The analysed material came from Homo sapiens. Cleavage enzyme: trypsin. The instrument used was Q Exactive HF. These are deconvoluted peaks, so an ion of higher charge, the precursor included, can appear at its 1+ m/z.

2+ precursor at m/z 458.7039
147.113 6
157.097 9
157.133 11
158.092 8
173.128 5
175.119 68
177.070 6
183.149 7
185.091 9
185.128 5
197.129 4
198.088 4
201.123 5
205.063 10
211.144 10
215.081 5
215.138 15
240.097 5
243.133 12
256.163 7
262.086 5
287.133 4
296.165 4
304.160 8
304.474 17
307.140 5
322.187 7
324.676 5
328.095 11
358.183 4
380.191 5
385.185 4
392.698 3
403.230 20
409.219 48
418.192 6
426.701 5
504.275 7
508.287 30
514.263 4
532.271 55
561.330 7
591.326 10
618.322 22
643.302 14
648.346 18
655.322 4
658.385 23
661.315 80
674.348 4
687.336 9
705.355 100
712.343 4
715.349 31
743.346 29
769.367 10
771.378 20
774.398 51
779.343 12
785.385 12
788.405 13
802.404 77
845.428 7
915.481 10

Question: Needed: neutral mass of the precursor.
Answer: In daltons, 915.393, from (m/z − 1.00728) × 2.

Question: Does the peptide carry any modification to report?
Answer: Yes, the peptide is modified: oxidation on M1 and oxidation on M4.

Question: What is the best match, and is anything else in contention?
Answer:
1. M[+15.9949]GGM[+15.9949]VSFR (prob. 0.99)

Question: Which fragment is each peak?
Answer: y1 = 175.119 | y2 = 322.187 | y3 = 409.219 | y4 = 508.287 | y5 = 655.322 | y6 = 712.343 | y7 = 769.367 | y7(2+) = 385.185 | b2 = 205.063 | b3 = 262.086 | y1-17 = 158.092 | y5-64 = 591.326 | y6-64 = 648.346 | b3-64 = 198.088 | a2 = 177.070

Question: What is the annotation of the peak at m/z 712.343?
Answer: m/z: 712.343 | Ion: y6 | Description: the last 6 residues (GMVSFR), charge 1+